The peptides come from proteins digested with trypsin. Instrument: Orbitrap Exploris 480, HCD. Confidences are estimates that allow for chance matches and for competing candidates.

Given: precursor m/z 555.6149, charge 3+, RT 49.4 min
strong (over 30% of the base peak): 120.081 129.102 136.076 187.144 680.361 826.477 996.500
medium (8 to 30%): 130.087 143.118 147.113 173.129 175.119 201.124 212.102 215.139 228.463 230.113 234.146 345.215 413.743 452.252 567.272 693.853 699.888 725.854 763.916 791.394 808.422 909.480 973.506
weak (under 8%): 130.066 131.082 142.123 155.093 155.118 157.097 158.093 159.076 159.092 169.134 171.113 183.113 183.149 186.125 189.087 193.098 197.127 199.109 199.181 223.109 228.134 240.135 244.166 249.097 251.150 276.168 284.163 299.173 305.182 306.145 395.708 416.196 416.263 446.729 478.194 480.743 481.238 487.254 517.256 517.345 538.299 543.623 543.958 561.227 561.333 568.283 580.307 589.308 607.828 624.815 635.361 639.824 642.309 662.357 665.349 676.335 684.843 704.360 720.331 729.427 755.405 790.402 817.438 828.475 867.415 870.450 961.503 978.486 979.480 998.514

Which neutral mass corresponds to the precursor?
1663.823 Da, the result of (m/z minus 1.00728) times 3.

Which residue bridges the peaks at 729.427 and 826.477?
Difference 97.050, in line with proline (P) (residue mass 97.053).

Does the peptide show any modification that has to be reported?
Yes, the following: oxidation on M8.

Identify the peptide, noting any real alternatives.
TLGDTGFM[+15.9949]PPDKITR
Chance of being right: 99%

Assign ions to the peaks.
- immonium F, 120.081
- y1-NH3, 158.093
- y1, 175.119
- y3-H2O++, 186.125
- a2, 187.144
- b2-H2O, 197.127
- b2, 215.139
- a3, 244.166
- y2, 276.168
- internal TGF, 306.145
- y7++, 413.743
- y8++, 487.254
- y4, 517.345
- y10-H2O++, 580.307
- y10++, 589.308
- y11-CH4SO++, 607.828
- y11++, 639.824
- y13-CH4SO++, 693.853
- y13++, 725.854
- y6, 729.427
- y7, 826.477
- y8, 973.506
Probable second peptide in the scan: ISTQLDFASK (2+), giving y1 147.113, b2 201.124, y2 234.146, y3 305.182, y4 452.252, y6 680.361, y7 808.422, y9 996.500